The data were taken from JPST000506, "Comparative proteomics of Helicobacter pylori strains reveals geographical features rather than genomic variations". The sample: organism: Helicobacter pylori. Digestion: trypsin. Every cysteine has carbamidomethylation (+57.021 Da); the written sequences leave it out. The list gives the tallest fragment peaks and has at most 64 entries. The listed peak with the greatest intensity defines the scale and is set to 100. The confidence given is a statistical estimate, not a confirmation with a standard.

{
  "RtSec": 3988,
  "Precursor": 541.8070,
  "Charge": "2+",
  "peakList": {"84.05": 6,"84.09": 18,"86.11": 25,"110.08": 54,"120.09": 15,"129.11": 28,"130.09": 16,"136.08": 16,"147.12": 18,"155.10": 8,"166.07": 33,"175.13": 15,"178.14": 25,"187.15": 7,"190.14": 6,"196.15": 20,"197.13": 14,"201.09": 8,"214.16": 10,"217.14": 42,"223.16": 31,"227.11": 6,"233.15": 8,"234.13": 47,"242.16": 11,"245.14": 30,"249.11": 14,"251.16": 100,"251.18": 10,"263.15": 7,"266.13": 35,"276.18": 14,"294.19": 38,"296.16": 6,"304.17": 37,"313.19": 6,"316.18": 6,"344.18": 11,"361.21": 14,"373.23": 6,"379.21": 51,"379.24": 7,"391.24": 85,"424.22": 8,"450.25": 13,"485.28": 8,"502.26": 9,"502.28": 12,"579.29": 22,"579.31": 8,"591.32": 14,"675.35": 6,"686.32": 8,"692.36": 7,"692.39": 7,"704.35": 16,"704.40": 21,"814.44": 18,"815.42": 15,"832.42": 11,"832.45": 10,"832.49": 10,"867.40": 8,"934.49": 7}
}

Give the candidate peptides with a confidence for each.
LHQIAEPFK
Est. probability: 98%
Could also be: n/a

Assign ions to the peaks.
391.24: y3+, 591.32: y5+, 296.16: y5++, 704.40: y6+, 832.45: y7+, 379.21: b3+, 502.26: y4-H2O+, 814.44: y7-H2O+, 815.42: y7-NH3+, 675.35: b6-NH3+

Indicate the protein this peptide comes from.
LPS biosynthesis protein (BIZ48_05785, A0A1Q9J8T9, Helicobacter pylori), residues 67 to 75 (other genes whose proteins hold it: 7).

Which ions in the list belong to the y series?
y3, y5, y6 and y7.

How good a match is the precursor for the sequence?
The m/z calculates to 541.8033, so the error is +6.8 ppm.

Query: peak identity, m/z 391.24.
At m/z 391.24: y3+, corresponding to the last 3 residues (PFK), charge 1+.